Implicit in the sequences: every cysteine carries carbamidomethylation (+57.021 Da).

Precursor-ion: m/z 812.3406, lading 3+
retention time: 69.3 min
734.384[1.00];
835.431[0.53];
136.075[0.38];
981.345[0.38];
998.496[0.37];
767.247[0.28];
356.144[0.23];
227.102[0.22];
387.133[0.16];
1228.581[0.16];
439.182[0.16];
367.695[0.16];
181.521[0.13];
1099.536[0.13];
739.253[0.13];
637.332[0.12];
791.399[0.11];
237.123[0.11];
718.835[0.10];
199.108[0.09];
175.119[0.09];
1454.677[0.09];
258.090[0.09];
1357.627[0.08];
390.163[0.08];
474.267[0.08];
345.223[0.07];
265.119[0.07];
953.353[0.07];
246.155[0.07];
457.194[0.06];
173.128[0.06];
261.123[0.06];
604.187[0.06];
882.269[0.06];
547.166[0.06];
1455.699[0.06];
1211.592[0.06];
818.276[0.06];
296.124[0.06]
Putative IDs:
* VDPCECGYPEETYTPYEVAR (confidence 99%)
Modifications: only the fixed ones
Error: -3.8 ppm
Share of listed intensity explained: 87%
Bonds covered: 13 of 19
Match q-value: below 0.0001
Protein: Photosensitized INA-labeled protein PHIL1 (PHIL1, A0A125YLV0)
Position in protein: 130-149
Assignments: 136.075 is immonium Y; 175.119 is y1; 199.108 is internal TP; 227.102 is internal PE; 237.123 is internal TY-CO; 246.155 is y2; 258.090 is internal PC; 261.123 is internal YP; 265.119 is internal TY; 345.223 is y3; 356.144 is internal PEE; 367.695 is y6++; 387.133 is internal PCE; 390.163 is internal YPE; 457.194 is internal PEET; 474.267 is y4; 547.166 is internal PCEC; 604.187 is internal PCECG; 637.332 is y5; 718.835 is y12-H2O++; 734.384 is y6; 767.247 is internal PCECGY; 818.276 is b7; 835.431 is y7; 953.353 is a8; 981.345 is b8; 998.496 is y8; 1099.536 is y9; 1228.581 is y10; 1357.627 is y11; 1454.677 is y12

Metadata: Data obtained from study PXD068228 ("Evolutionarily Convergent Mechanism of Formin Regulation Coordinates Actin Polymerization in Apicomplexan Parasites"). The sample was prepared from Toxoplasma gondii ME49. Bead-bound proteins boiled in reducing buffer, partly separated on 12% Bis-Tris gel, Coomassie-stained, excised, reduced, alkylated, trypsin-digested in gel; 2 h C18 nanoLC on Orbitrap Eclipse, data-dependent HCD MS2. Recorded for this sample: strain: ME49; extract: in-gel tryptic digest. The enzyme used for digestion was trypsin. The experiment used Orbitrap Eclipse as its mass spectrometer.